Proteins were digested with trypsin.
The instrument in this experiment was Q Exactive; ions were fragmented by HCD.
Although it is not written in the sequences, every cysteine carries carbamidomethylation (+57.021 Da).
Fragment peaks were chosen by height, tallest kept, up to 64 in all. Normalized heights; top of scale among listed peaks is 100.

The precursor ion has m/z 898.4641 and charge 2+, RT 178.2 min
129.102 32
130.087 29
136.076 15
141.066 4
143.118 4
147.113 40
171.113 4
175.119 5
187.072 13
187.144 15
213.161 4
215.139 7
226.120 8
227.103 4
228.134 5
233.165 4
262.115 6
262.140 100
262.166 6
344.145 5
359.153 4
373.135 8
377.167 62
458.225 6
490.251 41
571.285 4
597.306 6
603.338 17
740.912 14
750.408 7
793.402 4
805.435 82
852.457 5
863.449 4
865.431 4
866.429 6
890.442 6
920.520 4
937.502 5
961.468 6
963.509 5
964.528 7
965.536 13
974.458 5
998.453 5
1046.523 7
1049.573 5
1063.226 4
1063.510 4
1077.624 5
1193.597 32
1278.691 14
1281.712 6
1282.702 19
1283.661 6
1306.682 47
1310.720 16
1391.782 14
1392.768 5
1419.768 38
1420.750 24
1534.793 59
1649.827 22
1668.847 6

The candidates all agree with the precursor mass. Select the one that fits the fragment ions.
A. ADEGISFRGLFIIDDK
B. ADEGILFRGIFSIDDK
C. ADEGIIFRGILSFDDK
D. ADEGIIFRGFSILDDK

Result: A, ADEGISFRGLFIIDDK. b and y ions that find a matching peak: 19 for A, 13 for B, 11 for C and 16 for D.

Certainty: firm, 99%
Annotation: 147.11 [y1], 262.14 [y2], 377.17 [y3], 490.25 [y4], 603.34 [y5], 750.41 [y6], 920.52 [y8], 1310.72 [y11], 740.91 [y13^2+], 805.44 [y14^2+], 187.07 [b2], 373.14 [b4], 1046.52 [b10], 1193.60 [b11], 597.31 [b11^2+], 1306.68 [b12], 1419.77 [b13], 1534.79 [b14], 1649.83 [b15], 129.10 [y1-H2O], 130.09 [y1-NH3], 359.15 [y3-H2O], 458.23 [b9-H2O^2+], 1278.69 [a12], 143.12 [internal GI-CO], 171.11 [internal GI], 344.15 [internal IDD]